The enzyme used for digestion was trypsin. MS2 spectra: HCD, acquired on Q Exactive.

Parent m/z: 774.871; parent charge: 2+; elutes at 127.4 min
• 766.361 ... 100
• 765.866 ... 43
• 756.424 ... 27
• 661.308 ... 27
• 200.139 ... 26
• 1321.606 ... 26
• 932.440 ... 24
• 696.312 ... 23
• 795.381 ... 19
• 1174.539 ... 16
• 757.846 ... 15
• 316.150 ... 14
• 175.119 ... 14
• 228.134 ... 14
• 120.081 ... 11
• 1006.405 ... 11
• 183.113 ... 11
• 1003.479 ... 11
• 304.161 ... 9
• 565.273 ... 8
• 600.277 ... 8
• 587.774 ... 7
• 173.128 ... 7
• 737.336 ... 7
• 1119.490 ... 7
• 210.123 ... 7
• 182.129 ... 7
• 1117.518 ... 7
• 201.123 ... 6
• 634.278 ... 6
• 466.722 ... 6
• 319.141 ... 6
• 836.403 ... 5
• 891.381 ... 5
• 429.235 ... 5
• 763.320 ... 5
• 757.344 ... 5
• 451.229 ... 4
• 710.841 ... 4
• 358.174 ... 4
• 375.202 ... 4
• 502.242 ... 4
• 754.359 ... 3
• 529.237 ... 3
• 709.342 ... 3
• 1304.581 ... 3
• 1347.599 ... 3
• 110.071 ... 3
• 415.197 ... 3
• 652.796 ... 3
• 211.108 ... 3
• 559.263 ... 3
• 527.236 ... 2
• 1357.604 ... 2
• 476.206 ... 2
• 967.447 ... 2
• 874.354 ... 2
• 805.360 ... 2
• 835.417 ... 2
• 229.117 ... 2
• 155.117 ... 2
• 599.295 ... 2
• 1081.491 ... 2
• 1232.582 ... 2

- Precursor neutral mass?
  It is 1547.727 Da, since (m/z − 1.00728) × 2 gives that value.

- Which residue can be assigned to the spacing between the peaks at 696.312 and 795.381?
  They sit 99.069 apart, and that matches valine (V) (residue mass 99.068).

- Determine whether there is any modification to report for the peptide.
  No, there is none to report.

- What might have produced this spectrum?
  QVFGNAHVMNFER (secure)

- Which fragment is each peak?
  y1 at 175.119, y2 at 304.161, y3 at 451.229, y4 at 565.273, y5 at 696.312, y6 at 795.381, y7 at 932.440, y7(2+) at 466.722, y8 at 1003.479, y8(2+) at 502.242, y9 at 1117.518, y9(2+) at 559.263, y10 at 1174.539, y10(2+) at 587.774, y11 at 1321.606, y11(2+) at 661.308, y12(2+) at 710.841, b2 at 228.134, b3 at 375.202, b7 at 754.359, y11-NH3 at 1304.581, y11-NH3(2+) at 652.796, b2-H2O at 210.123, b2-NH3 at 211.108, b3-NH3 at 358.174, b4-NH3 at 415.197, b5-NH3 at 529.237, b6-H2O at 599.295, b6-NH3 at 600.277, b7-NH3 at 737.336, b8-H2O at 835.417, b8-NH3 at 836.403, b9-NH3 at 967.447, b10-NH3 at 1081.491, b12-NH3 at 1357.604, a2 at 200.139, parent-H2O(2+) at 765.866, parent-NH3(2+) at 766.361, int FGN at 319.141, H immonium at 110.071, F immonium at 120.081
Probable co-eluting peptide: SLDLLDQEGTGDER [z=2] - b2 at 201.123, b3 at 316.150, b4 at 429.235, y4 at 476.206, y6 at 634.278, y7 at 763.320, y8 at 891.381, y9 at 1006.405, y10 at 1119.490, y12 at 1347.599